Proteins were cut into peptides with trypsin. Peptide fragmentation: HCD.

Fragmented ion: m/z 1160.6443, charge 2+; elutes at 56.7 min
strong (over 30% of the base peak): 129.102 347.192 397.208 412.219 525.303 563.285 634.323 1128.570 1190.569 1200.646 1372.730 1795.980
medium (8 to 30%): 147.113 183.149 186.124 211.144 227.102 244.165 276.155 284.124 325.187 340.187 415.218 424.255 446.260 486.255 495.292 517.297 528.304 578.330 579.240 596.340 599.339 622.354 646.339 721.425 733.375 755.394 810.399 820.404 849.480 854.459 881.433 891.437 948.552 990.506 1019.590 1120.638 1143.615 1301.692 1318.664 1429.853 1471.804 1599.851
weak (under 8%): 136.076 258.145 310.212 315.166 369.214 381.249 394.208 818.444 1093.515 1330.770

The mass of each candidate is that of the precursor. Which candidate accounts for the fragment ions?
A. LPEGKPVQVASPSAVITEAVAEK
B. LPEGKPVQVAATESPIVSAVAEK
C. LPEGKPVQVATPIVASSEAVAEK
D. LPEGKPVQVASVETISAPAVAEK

C
Series b and y, matched ions: 20 for A, 20 for B, 28 for C and 20 for D.

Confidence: 0.99
Labelled peaks: y1-H2O (129.102), y1 (147.113), a2 (183.149), internal-GK (186.124), b2 (211.144), internal-PE (227.102), y2-H2O (258.145), y2 (276.155), internal-PEG (284.124), internal-PIV (310.212), internal-EGK (315.166), internal-PVQ (325.187), b3 (340.187), y3 (347.192), a4 (369.214), internal-PIVA (381.249), b4 (397.208), internal-PEGK (412.219), internal-PVQV (424.255), y4 (446.260), internal-PVQVA (495.292), y5 (517.297), b5 (525.303), internal-PVQVAT (596.340), b6 (622.354), y6 (646.339), b7 (721.425), y7 (733.375), y8 (820.404), b8 (849.480), y9 (891.437), b9 (948.552), y10 (990.506), b10 (1019.590), b11 (1120.638), y12 (1200.646), y13 (1301.692), b13 (1330.770), y14 (1372.730), b14 (1429.853), y15 (1471.804), y16 (1599.851), y18 (1795.980)